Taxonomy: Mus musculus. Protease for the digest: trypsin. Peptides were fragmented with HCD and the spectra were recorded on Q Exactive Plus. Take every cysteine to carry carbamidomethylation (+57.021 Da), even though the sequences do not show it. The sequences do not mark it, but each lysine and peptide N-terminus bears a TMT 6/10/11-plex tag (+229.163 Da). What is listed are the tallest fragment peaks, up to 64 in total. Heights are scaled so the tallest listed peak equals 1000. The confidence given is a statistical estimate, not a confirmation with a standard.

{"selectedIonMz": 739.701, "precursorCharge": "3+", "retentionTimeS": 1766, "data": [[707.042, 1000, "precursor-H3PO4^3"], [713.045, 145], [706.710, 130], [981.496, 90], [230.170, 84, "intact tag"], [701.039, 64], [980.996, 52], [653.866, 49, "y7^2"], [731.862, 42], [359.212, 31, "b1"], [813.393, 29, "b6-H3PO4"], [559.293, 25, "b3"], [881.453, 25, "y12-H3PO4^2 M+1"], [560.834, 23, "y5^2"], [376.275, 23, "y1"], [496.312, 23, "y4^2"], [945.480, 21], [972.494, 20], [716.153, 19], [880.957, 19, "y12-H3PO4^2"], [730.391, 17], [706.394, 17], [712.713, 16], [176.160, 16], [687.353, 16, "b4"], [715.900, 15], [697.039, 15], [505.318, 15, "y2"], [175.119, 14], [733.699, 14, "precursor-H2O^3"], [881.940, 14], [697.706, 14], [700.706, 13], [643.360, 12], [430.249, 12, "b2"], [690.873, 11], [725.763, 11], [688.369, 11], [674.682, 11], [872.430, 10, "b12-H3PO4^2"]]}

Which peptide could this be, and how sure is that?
{"EAEQGS(ph)GEEKEEK": "very high"}